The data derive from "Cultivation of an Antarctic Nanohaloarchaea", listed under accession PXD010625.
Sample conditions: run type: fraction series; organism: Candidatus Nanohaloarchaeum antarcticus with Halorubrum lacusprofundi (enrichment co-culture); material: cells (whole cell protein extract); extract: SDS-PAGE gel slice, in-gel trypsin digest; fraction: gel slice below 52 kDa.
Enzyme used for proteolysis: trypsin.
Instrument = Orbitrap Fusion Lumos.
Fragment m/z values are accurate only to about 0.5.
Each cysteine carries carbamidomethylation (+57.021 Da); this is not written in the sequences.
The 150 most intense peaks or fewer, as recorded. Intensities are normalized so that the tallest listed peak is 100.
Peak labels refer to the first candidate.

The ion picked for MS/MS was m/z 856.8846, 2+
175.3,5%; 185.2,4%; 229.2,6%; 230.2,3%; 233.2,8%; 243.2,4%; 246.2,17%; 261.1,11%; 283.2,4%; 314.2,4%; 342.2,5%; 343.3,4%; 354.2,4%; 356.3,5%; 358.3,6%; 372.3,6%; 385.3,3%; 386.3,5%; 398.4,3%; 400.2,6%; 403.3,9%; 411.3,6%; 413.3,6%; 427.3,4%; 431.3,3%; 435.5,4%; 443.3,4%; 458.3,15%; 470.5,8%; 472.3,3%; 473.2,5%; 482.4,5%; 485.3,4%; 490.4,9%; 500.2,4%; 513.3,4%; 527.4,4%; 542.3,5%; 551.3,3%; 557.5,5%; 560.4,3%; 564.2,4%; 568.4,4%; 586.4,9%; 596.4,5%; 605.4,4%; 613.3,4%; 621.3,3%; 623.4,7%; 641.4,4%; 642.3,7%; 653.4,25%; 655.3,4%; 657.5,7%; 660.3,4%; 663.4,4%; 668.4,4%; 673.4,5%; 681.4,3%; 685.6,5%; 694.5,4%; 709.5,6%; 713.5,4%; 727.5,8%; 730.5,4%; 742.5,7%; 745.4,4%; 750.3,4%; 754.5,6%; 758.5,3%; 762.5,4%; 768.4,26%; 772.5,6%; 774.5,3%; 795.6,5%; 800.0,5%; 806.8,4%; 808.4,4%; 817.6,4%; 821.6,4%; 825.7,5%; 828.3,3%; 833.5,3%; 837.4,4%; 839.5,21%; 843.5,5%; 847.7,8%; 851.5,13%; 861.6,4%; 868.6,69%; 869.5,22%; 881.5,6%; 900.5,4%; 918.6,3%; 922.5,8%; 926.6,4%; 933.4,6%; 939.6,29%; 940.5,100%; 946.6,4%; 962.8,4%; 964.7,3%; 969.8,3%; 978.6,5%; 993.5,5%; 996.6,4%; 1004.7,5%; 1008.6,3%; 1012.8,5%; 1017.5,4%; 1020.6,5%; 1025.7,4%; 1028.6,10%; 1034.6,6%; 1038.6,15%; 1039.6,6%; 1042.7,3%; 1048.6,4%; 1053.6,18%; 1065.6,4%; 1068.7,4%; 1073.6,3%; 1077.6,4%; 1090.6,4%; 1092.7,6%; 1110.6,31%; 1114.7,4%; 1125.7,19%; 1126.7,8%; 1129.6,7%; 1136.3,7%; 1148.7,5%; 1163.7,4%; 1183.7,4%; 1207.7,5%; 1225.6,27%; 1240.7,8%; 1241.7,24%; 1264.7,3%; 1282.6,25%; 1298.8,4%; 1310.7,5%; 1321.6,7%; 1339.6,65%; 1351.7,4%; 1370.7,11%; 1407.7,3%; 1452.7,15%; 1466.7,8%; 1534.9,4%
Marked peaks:
175.3 → y1
233.2 → a2
243.2 → b2-H2O
261.1 → b2
356.3 → b3-H2O
385.3 → y3-H2O
386.3 → y3-NH3
403.3 → y3
413.3 → b4-H2O
431.3 → b4
472.3 → y4-H2O
473.2 → y4-NH3
490.4 → y4
586.4 → b6-NH3
642.3 → b7-H2O
653.4 → y5
660.3 → b7
768.4 → y6
839.5 → y7
922.5 → y8-H2O
940.5 → y8
1053.6 → y9
1110.6 → y10
1207.7 → y11-H2O
1225.6 → y11
1264.7 → y12-H2O
1282.6 → y12
1321.6 → y13-H2O
1339.6 → y13
1407.7 → b14
1452.7 → y14
Top hit: EMLGGN[Deamidated]GITADYSPMR
Reliability: 99%
Theoretical neutral mass: 1711.7546 Da
Share of listed intensity explained: 39%
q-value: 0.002
Neutral mass: 1711.755 Da